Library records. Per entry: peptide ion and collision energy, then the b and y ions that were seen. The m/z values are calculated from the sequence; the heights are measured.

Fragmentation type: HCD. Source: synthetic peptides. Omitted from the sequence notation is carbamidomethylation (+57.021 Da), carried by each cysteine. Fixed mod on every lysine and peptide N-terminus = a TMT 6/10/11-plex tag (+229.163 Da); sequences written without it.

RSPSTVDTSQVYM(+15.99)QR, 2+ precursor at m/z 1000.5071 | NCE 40
175.119:63.0% (y1)
303.178:16.0% (y2)
386.271:47.0% (b1)
473.303:15.0% (b2)
486.769:33.0% (b7^2)
537.293:7.0% (b8^2)
580.809:15.0% (b9^2)
644.838:56.0% (b10^2)
694.373:26.0% (b11^2)
857.504:7.0% (b6)
972.531:100.0% (b7)
1160.611:10.0% (b9)
1288.669:15.0% (b10)

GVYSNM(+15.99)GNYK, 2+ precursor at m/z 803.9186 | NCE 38
287.192:62.0% (b1)
376.276:63.0% (y1)
386.260:100.0% (b2)
539.339:35.0% (y2)
549.323:56.0% (b3)
636.355:35.0% (b4)
653.382:22.0% (y3)
710.403:45.0% (y4)
750.398:48.0% (b5)
857.439:2.0% (y5)
897.434:2.0% (b6)
954.455:2.0% (b7)
971.482:4.0% (y6)
1058.514:4.0% (y7)
1068.498:4.0% (b8)
1221.577:5.0% (y8)

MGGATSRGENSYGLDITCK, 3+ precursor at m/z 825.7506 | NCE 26
319.181:3.0% (y3^2)
361.211:14.0% (b1)
376.276:27.0% (y1)
418.232:6.0% (b2)
445.739:9.0% (b7^2)
474.250:2.0% (b8^2)
475.254:5.0% (b3)
536.306:24.0% (y2)
538.771:15.0% (b9^2)
546.291:6.0% (b4)
595.793:7.0% (b10^2)
637.354:39.0% (y3)
639.309:5.0% (b11^2)
647.338:8.0% (b5)
720.841:8.0% (b12^2)
734.370:6.0% (b6)
749.351:12.0% (b13^2)
750.438:58.0% (y4)
805.893:9.0% (b14^2)
863.407:100.0% (b15^2)
865.465:23.0% (y5)
871.441:3.0% (y13^2)
890.472:2.0% (b7)
914.957:2.0% (y14^2)
919.949:11.0% (b16^2)
965.481:3.0% (y15^2)
970.473:8.0% (b17^2)
978.549:7.0% (y6)
1029.510:6.0% (y17^2)
1035.571:21.0% (y7)
1050.488:5.0% (b18^2)
1058.021:24.0% (y18^2)
1076.536:4.0% (b9)
1198.634:8.0% (y8)
1277.611:2.0% (b11)
1285.666:5.0% (y9)
1399.709:5.0% (y10)
1585.773:3.0% (y12)
1725.806:7.0% (b15)

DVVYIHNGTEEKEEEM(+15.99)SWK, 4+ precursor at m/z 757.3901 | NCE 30
345.197:21.0% (b1)
376.276:36.0% (y1)
444.266:13.0% (b2)
478.774:35.0% (b6^2)
535.795:31.0% (b7^2)
543.334:44.0% (b3)
562.355:15.0% (y2)
564.306:14.0% (b8^2)
614.830:3.0% (b9^2)
615.337:7.0% (b12^3)
649.387:14.0% (y3)
658.351:7.0% (b13^3)
701.365:11.0% (b14^3)
706.397:100.0% (b4)
743.872:4.0% (b11^2)
744.379:13.0% (b15^3)
770.908:6.0% (y8^2)
793.391:3.0% (b16^3)
796.422:4.0% (y4)
819.481:81.0% (b5)
835.429:7.0% (y9^2)
899.950:6.0% (y10^2)
950.474:4.0% (y11^2)
978.985:19.0% (y12^2)
1036.006:28.0% (y13^2)

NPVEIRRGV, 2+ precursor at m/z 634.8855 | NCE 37
300.701:12.0% (y5^2)
331.209:24.0% (y3)
344.213:64.0% (b1)
365.222:7.0% (y6^2)
414.756:72.0% (y7^2)
463.283:16.0% (y8^2)
469.785:9.0% (b6^2)
540.334:10.0% (b3)
547.835:22.0% (b7^2)
576.346:16.0% (b8^2)
600.394:25.0% (y5)
669.377:33.0% (b4)
729.437:7.0% (y6)
782.461:7.0% (b5)
828.505:100.0% (y7)
925.558:30.0% (y8)

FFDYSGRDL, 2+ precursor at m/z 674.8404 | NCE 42
132.102:8.0% (y1)
247.129:12.0% (y2)
377.239:39.0% (b1)
403.230:3.0% (y3)
460.251:7.0% (y4)
524.307:17.0% (b2)
547.283:7.0% (y5)
551.780:6.0% (b7^2)
609.293:6.0% (b8^2)
639.334:100.0% (b3)
710.347:49.0% (y6)
802.397:16.0% (b4)
825.374:6.0% (y7)
889.429:9.0% (b5)
946.451:7.0% (b6)
972.442:8.0% (y8)

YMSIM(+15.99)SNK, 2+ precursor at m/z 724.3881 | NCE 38
376.276:31.5% (y1)
393.234:60.6% (b1)
490.319:22.4% (y2)
524.274:33.9% (b2)
577.351:29.7% (y3)
611.306:46.7% (b3)
724.386:100.0% (y4)
871.426:1.8% (b5)
924.502:2.4% (y6)
1055.543:1.8% (y7)
1072.500:1.8% (b7)

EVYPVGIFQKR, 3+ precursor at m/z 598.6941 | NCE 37
175.119:24.4% (y1)
266.692:1.2% (y2^2)
330.721:2.4% (y3^2)
359.213:34.2% (b1)
404.256:3.7% (y4^2)
458.281:47.6% (b2)
460.798:3.7% (y5^2)
489.308:6.1% (y6^2)
532.377:2.4% (y2)
538.843:2.4% (y7^2)
587.369:67.1% (y8^2)
621.345:100.0% (b3)
660.435:4.9% (y3)
668.901:41.5% (y9^2)
718.435:28.1% (y10^2)
807.504:9.8% (y4)
810.482:20.7% (b10^2)
817.466:14.6% (b5)
874.487:41.5% (b6)
920.588:3.7% (y5)
977.609:18.3% (y6)
987.571:12.2% (b7)
1076.678:7.3% (y7)
1134.640:2.4% (b8)
1173.731:41.5% (y8)
1262.698:2.4% (b9)
1336.794:6.1% (y9)
1435.862:2.4% (y10)